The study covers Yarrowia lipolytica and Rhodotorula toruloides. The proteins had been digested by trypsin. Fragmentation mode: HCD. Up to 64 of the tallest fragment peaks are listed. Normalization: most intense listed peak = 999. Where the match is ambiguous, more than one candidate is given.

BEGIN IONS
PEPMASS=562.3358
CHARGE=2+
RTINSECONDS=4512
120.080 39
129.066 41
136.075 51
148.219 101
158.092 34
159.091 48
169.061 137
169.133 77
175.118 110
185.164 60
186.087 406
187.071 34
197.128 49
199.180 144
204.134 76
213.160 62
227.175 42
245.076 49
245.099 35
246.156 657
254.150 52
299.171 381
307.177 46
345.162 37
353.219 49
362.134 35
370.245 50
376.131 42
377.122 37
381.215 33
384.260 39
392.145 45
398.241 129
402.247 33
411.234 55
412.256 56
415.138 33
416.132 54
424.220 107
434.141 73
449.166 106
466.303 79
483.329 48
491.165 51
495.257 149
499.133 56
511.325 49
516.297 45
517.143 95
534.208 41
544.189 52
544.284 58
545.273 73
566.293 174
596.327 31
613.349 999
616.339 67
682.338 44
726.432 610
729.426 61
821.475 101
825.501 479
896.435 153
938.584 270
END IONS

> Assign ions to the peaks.
158.092 -> a2, 169.061 -> b2-NH3, 175.118 -> y1, 185.164 -> internal-LV-CO, 186.087 -> b2, 213.160 -> internal-LV, 299.171 -> b3, 307.177 -> y5++, 370.245 -> a4, 381.215 -> b4-NH3, 398.241 -> b4, 483.329 -> a5, 511.325 -> b5, 516.297 -> y4, 596.327 -> y5-NH3, 613.349 -> y5, 726.432 -> y6, 825.501 -> y7, 938.584 -> y8

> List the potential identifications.
GQLVLPPLMR (prob. 99%)

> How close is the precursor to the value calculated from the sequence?
The theoretical m/z is 562.3364, which gives an error of -1.1 ppm.

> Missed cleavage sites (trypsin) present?
None.

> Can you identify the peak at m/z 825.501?
m/z 825.501 is due to y7, that is, the last 7 residues (VLPPLMR), charge 1+.

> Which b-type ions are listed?
b2, b3, b4 and b5.